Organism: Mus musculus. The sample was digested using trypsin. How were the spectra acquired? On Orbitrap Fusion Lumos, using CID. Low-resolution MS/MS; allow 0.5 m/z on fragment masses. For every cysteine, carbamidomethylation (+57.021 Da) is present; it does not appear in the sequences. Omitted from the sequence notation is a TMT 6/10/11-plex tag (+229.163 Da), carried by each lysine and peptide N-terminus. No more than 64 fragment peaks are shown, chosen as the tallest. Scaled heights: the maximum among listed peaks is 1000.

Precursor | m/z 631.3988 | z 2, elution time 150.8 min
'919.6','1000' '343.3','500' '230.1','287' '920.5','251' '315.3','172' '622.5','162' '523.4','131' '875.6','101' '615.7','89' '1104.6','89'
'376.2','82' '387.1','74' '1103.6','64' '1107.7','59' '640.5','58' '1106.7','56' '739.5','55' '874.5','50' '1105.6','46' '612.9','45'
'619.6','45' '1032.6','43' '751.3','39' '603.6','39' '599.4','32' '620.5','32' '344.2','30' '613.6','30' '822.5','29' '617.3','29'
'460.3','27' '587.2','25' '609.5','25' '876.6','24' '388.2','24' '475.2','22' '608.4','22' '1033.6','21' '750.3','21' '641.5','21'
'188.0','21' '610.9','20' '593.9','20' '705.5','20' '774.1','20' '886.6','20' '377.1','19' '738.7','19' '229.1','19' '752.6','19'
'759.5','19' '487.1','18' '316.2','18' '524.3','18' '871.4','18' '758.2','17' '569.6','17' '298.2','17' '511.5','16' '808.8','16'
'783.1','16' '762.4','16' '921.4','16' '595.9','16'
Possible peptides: {"LPAEVFK": "99%"}
Modifications: only the fixed ones
Chemical formula: C55[13C]8H102N10[15N]2O14
Precursor error: -1.4 ppm
Explained intensity: 58%
Cleavages seen: 5 of 6
Protein match: Bifunctional polynucleotide phosphatase/kinase (Pnkp, Q9JLV6)
Taxon: Mus musculus
Labelled peaks:
'919.6','1000' [y6] '343.3','500' [b1] '230.1','287' [?] '920.5','251' [y6 isotope] '315.3','172' [a1] '622.5','162' [y3] '523.4','131' [y2] '875.6','101' [?] '615.7','89' [?] '1104.6','89' [?]
'376.2','82' [y1 or y4(2+)] '387.1','74' [?] '1103.6','64' [?] '1107.7','59' [?] '640.5','58' [b4] '1106.7','56' [?] '739.5','55' [b5] '874.5','50' [?] '1105.6','46' [?] '612.9','45' [?]
'619.6','45' [?] '1032.6','43' [?] '751.3','39' [?] '603.6','39' [?] '599.4','32' [?] '620.5','32' [?] '344.2','30' [?] '613.6','30' [?] '822.5','29' [y5] '617.3','29' [?]
'460.3','27' [y6(2+)] '587.2','25' [?] '609.5','25' [?] '876.6','24' [?] '388.2','24' [?] '475.2','22' [?] '608.4','22' [?] '1033.6','21' [?] '750.3','21' [?] '641.5','21' [b4 isotope]
'188.0','21' [?] '610.9','20' [?] '593.9','20' [?] '705.5','20' [?] '774.1','20' [?] '886.6','20' [b6] '377.1','19' [?] '738.7','19' [?] '229.1','19' [?] '752.6','19' [?]
'759.5','19' [?] '487.1','18' [?] '316.2','18' [?] '524.3','18' [y2 isotope] '871.4','18' [?] '758.2','17' [?] '569.6','17' [?] '298.2','17' [?] '511.5','16' [?] '808.8','16' [?]
'783.1','16' [?] '762.4','16' [?] '921.4','16' [?] '595.9','16' [?]